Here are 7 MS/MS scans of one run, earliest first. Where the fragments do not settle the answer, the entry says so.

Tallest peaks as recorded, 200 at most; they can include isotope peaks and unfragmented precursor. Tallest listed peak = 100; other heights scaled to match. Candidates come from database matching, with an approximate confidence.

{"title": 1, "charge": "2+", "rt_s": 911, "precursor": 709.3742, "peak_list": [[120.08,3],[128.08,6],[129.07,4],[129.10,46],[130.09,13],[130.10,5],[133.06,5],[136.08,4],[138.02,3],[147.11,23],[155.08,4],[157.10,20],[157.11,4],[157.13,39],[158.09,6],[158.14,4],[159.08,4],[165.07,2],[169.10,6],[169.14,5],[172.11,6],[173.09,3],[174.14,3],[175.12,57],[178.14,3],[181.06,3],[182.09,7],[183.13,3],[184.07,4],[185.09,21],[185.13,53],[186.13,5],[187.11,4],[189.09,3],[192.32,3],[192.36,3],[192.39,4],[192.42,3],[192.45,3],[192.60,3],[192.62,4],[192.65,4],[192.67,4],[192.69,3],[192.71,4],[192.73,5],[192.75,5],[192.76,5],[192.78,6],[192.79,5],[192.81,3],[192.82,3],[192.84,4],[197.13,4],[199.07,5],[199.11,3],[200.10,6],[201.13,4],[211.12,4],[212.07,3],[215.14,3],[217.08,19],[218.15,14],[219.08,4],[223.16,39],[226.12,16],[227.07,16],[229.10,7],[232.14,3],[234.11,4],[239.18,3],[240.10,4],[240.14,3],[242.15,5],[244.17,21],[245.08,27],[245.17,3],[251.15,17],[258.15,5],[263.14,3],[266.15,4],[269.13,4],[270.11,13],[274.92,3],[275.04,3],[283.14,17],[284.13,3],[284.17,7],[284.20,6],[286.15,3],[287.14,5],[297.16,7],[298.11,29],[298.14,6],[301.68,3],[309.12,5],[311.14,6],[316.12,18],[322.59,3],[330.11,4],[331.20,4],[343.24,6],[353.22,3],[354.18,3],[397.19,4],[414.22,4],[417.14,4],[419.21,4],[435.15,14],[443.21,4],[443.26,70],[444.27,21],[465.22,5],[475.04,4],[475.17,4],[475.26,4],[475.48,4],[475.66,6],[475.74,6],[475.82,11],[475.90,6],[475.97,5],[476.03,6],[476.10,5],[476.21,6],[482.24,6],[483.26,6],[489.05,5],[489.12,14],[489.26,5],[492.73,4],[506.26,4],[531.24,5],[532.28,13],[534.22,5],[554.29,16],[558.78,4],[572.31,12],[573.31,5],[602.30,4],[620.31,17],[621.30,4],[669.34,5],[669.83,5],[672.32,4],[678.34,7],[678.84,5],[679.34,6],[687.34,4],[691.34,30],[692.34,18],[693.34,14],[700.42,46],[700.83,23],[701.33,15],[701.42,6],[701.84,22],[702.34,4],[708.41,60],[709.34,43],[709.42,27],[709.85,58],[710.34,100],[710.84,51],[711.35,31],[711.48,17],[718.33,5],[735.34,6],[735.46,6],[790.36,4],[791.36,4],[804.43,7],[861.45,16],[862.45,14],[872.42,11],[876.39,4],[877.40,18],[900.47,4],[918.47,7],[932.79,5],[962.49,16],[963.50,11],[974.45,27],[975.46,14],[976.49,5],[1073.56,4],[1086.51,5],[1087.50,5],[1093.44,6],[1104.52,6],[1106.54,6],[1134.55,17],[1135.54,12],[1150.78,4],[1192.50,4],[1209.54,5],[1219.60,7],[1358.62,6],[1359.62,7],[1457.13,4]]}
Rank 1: unidentified

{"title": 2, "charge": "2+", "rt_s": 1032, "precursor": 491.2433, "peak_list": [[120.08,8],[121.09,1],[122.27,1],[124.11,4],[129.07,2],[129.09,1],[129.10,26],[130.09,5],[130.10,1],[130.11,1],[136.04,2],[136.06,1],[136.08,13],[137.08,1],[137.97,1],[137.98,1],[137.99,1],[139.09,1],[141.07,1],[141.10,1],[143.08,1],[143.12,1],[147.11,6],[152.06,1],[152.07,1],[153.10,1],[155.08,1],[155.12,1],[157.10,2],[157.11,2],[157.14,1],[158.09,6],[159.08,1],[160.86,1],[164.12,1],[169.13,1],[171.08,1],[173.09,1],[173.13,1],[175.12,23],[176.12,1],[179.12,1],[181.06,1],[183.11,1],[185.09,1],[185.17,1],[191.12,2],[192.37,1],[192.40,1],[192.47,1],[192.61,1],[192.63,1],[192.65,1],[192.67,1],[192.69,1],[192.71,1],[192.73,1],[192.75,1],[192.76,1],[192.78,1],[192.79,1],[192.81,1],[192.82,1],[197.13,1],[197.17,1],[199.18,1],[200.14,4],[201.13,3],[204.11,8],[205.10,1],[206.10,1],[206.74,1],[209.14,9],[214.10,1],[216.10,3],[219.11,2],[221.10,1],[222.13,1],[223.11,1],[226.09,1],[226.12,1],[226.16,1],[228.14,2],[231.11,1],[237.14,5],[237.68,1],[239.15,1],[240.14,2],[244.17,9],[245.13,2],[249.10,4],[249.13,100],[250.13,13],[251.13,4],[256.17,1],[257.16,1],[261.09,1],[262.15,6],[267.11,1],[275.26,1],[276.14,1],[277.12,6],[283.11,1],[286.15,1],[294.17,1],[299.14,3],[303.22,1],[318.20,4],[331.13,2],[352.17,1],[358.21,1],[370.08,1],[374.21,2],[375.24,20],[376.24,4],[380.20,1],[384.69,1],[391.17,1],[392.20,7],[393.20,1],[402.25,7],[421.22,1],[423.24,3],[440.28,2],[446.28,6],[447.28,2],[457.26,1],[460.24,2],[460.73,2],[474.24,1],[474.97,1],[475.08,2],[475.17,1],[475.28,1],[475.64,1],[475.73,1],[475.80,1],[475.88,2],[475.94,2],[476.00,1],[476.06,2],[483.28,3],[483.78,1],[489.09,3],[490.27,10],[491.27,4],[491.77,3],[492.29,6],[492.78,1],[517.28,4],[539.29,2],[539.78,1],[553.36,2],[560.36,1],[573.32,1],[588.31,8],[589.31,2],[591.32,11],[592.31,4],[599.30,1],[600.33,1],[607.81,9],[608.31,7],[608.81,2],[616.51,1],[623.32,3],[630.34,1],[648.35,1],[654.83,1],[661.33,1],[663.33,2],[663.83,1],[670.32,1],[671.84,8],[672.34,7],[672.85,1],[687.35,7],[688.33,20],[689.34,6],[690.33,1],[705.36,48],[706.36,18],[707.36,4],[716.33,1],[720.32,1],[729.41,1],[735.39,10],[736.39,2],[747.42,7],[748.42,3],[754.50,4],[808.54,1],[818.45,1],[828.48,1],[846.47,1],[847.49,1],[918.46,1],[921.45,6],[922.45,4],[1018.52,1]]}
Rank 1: M(diox)INTDLSR
Confidence in the match: very likely, 90%
Identified fragments:
175.12 → y(1)
262.15 → y(2)
375.24 → y(3)
591.32 → y(5)
705.36 → y(6)
818.45 → y(7)
277.12 → b(2)
391.17 → b(3)
157.11 → y(1)-H2O
158.09 → y(1)-NH3
245.13 → y(2)-NH3
358.21 → y(3)-NH3
687.35 → y(6)-H2O
688.33 → y(6)-NH3
136.04 → a(1)
249.13 → a(2)
173.13 → LS-CO internal
183.11 → LS-H2O internal
200.14 → IN-CO internal
201.13 → LS internal
216.10 → NT internal
228.14 → IN internal
331.13 → NTD internal
176.12 → y(1) M+1
250.13 → a(2) M+1
376.24 → y(3) M+1
592.31 → y(5) M+1
689.34 → y(6)-NH3 M+1
706.36 → y(6) M+1
707.36 → y(6) M+2

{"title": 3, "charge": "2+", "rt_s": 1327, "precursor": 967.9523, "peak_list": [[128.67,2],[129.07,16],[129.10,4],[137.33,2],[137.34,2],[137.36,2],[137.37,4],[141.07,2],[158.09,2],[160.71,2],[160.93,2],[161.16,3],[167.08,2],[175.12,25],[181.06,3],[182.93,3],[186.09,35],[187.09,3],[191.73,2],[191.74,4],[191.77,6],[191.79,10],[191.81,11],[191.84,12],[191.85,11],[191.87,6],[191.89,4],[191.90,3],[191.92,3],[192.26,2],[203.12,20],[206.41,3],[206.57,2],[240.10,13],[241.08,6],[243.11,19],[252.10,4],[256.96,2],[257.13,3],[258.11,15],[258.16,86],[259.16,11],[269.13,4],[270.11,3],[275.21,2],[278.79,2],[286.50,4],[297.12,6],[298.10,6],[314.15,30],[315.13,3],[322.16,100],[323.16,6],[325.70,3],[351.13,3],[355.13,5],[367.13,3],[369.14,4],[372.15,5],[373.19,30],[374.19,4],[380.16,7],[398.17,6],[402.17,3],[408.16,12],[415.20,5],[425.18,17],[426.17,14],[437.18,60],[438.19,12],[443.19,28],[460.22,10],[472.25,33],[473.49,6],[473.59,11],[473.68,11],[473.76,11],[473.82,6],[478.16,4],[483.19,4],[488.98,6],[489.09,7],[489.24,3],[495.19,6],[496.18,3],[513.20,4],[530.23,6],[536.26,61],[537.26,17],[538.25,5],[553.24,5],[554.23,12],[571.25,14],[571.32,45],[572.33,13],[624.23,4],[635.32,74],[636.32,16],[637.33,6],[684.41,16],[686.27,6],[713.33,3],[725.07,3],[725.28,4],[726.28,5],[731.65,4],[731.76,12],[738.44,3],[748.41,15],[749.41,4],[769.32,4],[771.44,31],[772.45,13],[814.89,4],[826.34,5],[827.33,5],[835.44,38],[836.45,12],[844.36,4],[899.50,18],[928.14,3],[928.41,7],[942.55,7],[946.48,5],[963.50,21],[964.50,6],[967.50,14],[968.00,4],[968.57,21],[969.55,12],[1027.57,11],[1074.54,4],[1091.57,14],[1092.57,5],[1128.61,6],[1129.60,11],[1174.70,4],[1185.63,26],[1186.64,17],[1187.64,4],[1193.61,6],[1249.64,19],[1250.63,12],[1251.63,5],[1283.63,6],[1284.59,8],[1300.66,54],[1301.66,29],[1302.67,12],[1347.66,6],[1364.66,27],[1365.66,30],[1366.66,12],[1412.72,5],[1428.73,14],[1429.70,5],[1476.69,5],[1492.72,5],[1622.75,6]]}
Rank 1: AGGQEQN(deam)GTQQSIVVDM(ox)R
Confidence in the match: near certain, 99%
Identified fragments:
175.12 → y(1)
322.16 → y(2)
437.18 → y(3)
536.26 → y(4)
635.32 → y(5)
748.41 → y(6)
835.44 → y(7)
963.50 → y(8)
1091.57 → y(9)
1249.64 → y(11)
1364.66 → y(12)
1492.72 → y(13)
129.07 → b(2)
186.09 → b(3)
314.15 → b(4)
443.19 → b(5)
571.25 → b(6)
686.27 → b(7)
844.36 → b(9)
258.16 → y(2)-CH4SO
373.19 → y(3)-CH4SO
472.25 → y(4)-CH4SO
571.32 → y(5)-CH4SO
684.41 → y(6)-CH4SO
771.44 → y(7)-CH4SO
899.50 → y(8)-CH4SO
946.48 → y(8)-NH3
1074.54 → y(9)-NH3
1128.61 → y(10)-CH4SO
1185.63 → y(11)-CH4SO
1300.66 → y(12)-CH4SO
297.12 → b(4)-NH3
425.18 → b(5)-H2O
426.17 → b(5)-NH3
553.24 → b(6)-H2O
554.23 → b(6)-NH3
726.28 → b(8)-NH3
826.34 → b(9)-H2O
158.09 → a(3)
415.20 → a(5)
240.10 → QE-H2O internal
243.11 → GGQ internal
258.11 → QE internal
315.13 → GQE internal
372.15 → GGQE internal
402.17 → QN(deam)GT internal
187.09 → b(3) M+1
259.16 → y(2)-CH4SO M+1
323.16 → y(2) M+1
374.19 → y(3)-CH4SO M+1
438.19 → y(3) M+1
537.26 → y(4) M+1
572.33 → y(5)-CH4SO M+1
636.32 → y(5) M+1
637.33 → y(5) M+2
749.41 → y(6) M+1
772.45 → y(7)-CH4SO M+1
836.45 → y(7) M+1
964.50 → y(8) M+1
1092.57 → y(9) M+1
1186.64 → y(11)-CH4SO M+1
1187.64 → y(11)-CH4SO M+2
1301.66 → y(12)-CH4SO M+1
1302.67 → y(12)-CH4SO M+2
1365.66 → y(12) M+1
1366.66 → y(12) M+2

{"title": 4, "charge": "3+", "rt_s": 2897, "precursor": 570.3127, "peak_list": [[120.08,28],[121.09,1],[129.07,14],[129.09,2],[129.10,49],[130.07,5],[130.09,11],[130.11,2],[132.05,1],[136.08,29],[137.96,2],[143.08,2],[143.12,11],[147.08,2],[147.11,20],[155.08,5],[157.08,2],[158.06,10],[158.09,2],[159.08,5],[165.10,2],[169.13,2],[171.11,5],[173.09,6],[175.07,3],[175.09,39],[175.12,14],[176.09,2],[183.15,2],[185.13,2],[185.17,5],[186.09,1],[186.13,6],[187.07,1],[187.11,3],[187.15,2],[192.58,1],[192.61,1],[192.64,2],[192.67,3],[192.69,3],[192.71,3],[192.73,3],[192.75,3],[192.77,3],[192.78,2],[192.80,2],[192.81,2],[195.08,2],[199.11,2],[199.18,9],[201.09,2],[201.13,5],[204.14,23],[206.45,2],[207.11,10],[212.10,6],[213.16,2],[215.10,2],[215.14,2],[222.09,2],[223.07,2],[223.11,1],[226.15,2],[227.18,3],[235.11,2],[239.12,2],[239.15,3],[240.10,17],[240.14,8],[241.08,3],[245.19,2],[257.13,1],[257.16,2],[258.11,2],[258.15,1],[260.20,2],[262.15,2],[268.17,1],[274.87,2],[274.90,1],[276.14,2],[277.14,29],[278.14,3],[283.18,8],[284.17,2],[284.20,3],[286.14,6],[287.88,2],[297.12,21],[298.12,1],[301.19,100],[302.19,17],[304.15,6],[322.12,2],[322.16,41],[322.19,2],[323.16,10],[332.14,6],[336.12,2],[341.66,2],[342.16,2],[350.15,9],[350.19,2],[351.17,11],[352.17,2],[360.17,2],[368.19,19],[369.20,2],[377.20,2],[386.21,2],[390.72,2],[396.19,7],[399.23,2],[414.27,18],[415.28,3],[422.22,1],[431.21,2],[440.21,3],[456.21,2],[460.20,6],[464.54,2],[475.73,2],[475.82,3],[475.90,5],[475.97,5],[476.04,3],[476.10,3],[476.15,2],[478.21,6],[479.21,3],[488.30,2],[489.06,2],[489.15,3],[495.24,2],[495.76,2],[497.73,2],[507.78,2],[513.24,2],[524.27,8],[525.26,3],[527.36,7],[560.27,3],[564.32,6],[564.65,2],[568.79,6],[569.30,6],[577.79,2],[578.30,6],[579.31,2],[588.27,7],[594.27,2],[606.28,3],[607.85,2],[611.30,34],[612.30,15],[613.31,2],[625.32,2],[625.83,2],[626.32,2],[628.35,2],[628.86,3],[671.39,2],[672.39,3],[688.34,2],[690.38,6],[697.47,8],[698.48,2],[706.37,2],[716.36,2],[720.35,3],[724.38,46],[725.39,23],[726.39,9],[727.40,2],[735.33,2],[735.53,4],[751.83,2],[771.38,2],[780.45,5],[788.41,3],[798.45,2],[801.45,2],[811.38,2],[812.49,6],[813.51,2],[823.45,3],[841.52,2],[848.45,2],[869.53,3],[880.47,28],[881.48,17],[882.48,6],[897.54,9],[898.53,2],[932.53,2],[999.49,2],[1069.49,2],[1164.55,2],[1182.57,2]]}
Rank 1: W(ox)FQQKYDGIILPGK
Confidence in the match: likely, 75%
Identified fragments:
147.11 → y(1)
204.14 → y(2)
301.19 → y(3)
414.27 → y(4)
527.36 → y(5)
697.47 → y(7)
812.49 → y(8)
350.15 → b(2)
478.21 → b(3)
1069.49 → b(8)
1182.57 → b(9)
129.10 → y(1)-H2O
130.09 → y(1)-NH3
186.13 → y(2)-H2O
187.11 → y(2)-NH3
283.18 → y(3)-H2O
607.85 → y(11)-NH3++
671.39 → y(12)-H2O++
332.14 → b(2)-H2O
460.20 → b(3)-H2O
588.27 → b(4)-H2O
716.36 → b(5)-H2O
440.21 → b(6)-H2O++
497.73 → b(7)-H2O++
1164.55 → b(9)-H2O
175.09 → a(1)
322.16 → a(2)
268.17 → LPG internal
284.20 → GII internal
286.14 → DGI internal
336.12 → YDG internal
399.23 → DGII internal
120.08 → Imm-F
136.08 → Imm-Y
121.09 → Imm-F M+1
130.11 → y(1)-H2O M+1
176.09 → a(1) M+1
302.19 → y(3) M+1
323.16 → a(2) M+1
415.28 → y(4) M+1
698.48 → y(7) M+1

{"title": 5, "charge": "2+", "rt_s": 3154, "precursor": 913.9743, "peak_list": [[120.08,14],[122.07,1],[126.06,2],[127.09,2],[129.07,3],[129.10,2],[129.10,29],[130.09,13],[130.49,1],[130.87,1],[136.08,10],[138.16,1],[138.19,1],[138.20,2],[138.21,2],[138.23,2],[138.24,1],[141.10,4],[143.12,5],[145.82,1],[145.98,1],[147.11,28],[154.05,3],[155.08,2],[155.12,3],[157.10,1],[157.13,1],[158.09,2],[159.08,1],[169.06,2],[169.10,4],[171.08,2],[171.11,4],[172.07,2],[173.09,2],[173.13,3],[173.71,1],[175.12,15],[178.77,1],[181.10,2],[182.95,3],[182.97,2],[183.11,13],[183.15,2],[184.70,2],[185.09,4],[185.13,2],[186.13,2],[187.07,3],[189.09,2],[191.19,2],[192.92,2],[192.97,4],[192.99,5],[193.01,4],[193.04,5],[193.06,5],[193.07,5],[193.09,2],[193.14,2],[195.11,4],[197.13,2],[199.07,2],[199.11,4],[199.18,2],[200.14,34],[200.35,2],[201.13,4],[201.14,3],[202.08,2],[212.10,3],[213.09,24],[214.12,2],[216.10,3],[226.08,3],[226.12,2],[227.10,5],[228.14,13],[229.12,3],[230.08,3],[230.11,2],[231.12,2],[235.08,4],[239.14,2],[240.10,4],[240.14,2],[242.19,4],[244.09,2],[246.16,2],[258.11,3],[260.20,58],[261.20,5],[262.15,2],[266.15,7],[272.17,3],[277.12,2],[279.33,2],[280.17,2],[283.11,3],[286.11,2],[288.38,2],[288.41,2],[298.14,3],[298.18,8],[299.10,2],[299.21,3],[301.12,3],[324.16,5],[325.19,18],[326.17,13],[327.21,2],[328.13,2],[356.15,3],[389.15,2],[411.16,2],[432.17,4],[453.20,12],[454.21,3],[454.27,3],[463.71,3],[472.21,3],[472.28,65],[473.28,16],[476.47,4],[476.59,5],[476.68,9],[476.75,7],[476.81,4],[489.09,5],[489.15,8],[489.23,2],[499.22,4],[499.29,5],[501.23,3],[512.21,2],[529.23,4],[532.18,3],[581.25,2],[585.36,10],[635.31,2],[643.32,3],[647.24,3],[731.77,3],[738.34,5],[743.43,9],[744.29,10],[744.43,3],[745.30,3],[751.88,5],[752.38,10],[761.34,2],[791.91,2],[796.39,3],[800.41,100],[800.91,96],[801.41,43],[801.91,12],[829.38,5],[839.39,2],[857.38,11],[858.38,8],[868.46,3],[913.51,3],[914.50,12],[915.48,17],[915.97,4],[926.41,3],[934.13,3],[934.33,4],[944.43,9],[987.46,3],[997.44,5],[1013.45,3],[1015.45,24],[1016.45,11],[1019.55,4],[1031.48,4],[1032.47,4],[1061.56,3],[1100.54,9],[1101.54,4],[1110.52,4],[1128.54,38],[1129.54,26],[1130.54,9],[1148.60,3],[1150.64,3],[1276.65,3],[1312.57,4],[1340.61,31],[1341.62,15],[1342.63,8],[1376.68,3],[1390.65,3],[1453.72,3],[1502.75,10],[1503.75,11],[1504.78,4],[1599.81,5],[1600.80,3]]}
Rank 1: NLPPEEQM(diox)ISALPDIK
Confidence in the match: very likely, 90%
Identified fragments:
147.11 → y(1)
260.20 → y(2)
472.28 → y(4)
585.36 → y(5)
743.43 → y(7)
1019.55 → y(9)
1276.65 → y(11)
1502.75 → y(13)
751.88 → y(13)++
1599.81 → y(14)
800.41 → y(14)++
228.14 → b(2)
325.19 → b(3)
129.10 → y(1)-H2O
130.09 → y(1)-NH3
242.19 → y(2)-H2O
454.27 → y(4)-H2O
200.14 → a(2)
157.13 → AL-CO internal
159.08 → SA internal
173.13 → IS-CO internal
183.11 → IS-H2O internal
185.09 → PD-CO internal
185.13 → AL internal
195.11 → PP internal
199.11 → PE-CO internal
201.13 → IS internal
213.09 → PD internal
227.10 → PE internal
229.12 → DI internal
230.11 → EQ-CO internal
240.10 → EQ-H2O internal
258.11 → EQ internal
277.12 → M(diox)I internal
324.16 → PPE internal
326.17 → LPD internal
356.15 → PEE internal
453.20 → PPEE internal
647.24 → PEEQM(diox) internal
744.29 → PPEEQM(diox) internal
201.14 → a(2) M+1
261.20 → y(2) M+1
454.21 → PPEE internal M+1
473.28 → y(4) M+1
744.43 → y(7) M+1
745.30 → PPEEQM(diox) internal M+1
800.91 → y(14)++ M+1
801.41 → y(14)++ M+2
801.91 → y(14)++ M+3
1503.75 → y(13) M+1
1600.80 → y(14) M+1

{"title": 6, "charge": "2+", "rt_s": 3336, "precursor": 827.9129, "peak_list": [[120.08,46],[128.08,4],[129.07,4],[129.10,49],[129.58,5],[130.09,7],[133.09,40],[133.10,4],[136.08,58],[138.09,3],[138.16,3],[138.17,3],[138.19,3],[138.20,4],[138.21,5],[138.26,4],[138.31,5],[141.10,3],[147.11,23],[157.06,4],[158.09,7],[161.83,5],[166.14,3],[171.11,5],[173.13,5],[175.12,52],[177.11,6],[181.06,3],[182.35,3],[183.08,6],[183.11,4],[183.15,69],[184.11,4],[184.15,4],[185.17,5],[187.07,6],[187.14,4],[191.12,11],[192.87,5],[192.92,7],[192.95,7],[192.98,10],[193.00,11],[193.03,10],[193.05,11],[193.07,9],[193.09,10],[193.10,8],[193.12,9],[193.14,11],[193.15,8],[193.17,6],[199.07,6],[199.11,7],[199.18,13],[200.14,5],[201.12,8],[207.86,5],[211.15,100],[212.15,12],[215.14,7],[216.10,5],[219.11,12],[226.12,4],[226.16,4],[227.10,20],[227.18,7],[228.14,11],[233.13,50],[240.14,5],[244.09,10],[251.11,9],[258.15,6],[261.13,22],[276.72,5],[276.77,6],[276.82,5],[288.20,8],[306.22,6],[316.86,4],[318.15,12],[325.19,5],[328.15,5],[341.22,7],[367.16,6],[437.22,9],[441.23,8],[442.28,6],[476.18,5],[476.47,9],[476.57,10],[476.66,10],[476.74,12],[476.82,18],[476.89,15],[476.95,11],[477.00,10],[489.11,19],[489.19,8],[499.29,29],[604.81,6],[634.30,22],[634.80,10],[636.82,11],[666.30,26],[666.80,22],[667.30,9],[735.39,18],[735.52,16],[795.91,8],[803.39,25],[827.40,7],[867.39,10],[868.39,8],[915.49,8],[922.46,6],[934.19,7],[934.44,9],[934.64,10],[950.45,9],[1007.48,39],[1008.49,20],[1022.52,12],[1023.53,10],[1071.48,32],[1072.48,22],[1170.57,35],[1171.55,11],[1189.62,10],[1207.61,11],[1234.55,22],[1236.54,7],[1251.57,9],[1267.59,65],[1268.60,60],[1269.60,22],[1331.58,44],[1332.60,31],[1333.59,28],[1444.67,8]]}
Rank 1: LPLPYGFSAM(diox)QGWR
Confidence in the match: long shot, 30%
Alternative assignments: LPLPYGFSAMQGW(diox)R, long shot, 5%
Identified fragments for the leading candidate:
175.12 → y(1)
867.39 → y(7)
1071.48 → y(9)
1234.55 → y(10)
1331.58 → y(11)
666.30 → y(11)++
1444.67 → y(12)
211.15 → b(2)
158.09 → y(1)-NH3
193.14 → b(2)-H2O
306.22 → b(3)-H2O
183.15 → a(2)
318.15 → PYG internal
120.08 → Imm-F
136.08 → Imm-Y
184.15 → a(2) M+1
212.15 → b(2) M+1
666.80 → y(11)++ M+1
667.30 → y(11)++ M+2
868.39 → y(7) M+1
1072.48 → y(9) M+1
1332.60 → y(11) M+1

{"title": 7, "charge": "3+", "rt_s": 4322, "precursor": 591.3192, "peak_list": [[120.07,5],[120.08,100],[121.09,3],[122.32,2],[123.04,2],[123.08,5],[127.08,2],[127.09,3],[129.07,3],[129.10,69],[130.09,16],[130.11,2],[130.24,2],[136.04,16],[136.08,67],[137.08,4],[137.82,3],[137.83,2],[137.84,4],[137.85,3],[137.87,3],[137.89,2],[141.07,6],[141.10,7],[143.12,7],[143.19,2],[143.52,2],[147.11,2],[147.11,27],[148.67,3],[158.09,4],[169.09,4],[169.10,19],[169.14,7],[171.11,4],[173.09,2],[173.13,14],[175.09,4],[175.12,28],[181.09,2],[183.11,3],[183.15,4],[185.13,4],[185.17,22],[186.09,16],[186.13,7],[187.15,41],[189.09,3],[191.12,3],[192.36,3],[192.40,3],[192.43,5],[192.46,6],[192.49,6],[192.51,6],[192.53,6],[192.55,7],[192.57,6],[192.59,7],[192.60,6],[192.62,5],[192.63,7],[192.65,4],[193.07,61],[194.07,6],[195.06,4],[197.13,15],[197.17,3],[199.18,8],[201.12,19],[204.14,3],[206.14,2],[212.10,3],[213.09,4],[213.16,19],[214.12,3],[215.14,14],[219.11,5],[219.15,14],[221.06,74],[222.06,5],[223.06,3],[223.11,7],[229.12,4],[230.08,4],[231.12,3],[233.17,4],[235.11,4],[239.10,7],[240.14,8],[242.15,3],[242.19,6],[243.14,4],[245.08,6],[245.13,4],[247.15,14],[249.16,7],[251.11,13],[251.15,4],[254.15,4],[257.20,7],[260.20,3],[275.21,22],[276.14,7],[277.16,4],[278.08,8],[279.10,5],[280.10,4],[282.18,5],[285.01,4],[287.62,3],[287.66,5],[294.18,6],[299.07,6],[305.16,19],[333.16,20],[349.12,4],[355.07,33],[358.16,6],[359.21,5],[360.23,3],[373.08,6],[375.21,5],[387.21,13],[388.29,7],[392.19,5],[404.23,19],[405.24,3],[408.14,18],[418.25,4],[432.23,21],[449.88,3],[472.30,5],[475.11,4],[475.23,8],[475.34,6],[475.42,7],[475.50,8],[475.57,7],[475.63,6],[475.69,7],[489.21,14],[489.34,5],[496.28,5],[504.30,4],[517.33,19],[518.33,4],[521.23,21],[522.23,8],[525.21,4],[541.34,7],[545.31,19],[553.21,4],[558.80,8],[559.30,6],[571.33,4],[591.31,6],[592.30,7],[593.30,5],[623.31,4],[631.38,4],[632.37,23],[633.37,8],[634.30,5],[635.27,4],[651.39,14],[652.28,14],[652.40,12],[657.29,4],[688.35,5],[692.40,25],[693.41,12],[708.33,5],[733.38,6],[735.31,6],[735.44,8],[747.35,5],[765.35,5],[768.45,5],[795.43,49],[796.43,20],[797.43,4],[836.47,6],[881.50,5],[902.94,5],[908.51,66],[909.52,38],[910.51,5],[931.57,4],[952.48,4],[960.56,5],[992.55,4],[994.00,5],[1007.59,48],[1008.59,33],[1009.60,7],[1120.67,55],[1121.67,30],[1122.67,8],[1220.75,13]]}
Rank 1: GM(diox)GGAFVLVLYDEIKK
Confidence in the match: toss-up, 45%
Alternative assignments: GM(diox)GGAFVLVLYDELKK, toss-up, 45%
Identified fragments for the leading candidate:
147.11 → y(1)
275.21 → y(2)
388.29 → y(3)
517.33 → y(4)
632.37 → y(5)
795.43 → y(6)
908.51 → y(7)
1007.59 → y(8)
504.30 → y(8)++
1120.67 → y(9)
221.06 → b(2)
278.08 → b(3)
553.21 → b(6)
652.28 → b(7)
129.10 → y(1)-H2O
130.09 → y(1)-NH3
257.20 → y(2)-H2O
747.35 → b(8)-H2O
193.07 → a(2)
525.21 → a(6)
129.07 → GA internal
185.17 → VL-CO internal
186.09 → GGA internal
191.12 → AF-CO internal
213.16 → VL internal
215.14 → EI-CO internal
219.11 → AF internal
219.15 → FV-CO internal
242.19 → IK internal
243.14 → EI internal
245.08 → DE internal
247.15 → FV internal
249.16 → LY-CO internal
251.11 → YD-CO internal
276.14 → GAF internal
277.16 → LY internal
279.10 → YD internal
333.16 → GGAF internal
349.12 → M(diox)GGA internal
358.16 → DEI internal
360.23 → FVL internal
375.21 → GAFV internal
408.14 → YDE internal
521.23 → LYDE internal
120.08 → Imm-F
136.08 → Imm-Y
121.09 → Imm-F M+1
130.11 → y(1)-H2O M+1
137.08 → Imm-Y M+1
194.07 → a(2) M+1
222.06 → b(2) M+1
522.23 → LYDE internal M+1
633.37 → y(5) M+1
796.43 → y(6) M+1
909.52 → y(7) M+1
1008.59 → y(8) M+1
1121.67 → y(9) M+1
1122.67 → y(9) M+2

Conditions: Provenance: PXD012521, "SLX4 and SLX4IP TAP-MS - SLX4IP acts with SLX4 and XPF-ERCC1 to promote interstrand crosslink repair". Organism: Homo sapiens. The sample: strain: HEK293T; material: cells; genotype: stable expression of C-terminal SFB-tagged SLX4IP; treatment: untreated; extract: tandem affinity purification (streptavidin and S-protein beads). Digestion: trypsin. Recorded with HCD fragmentation (instrument: Q Exactive).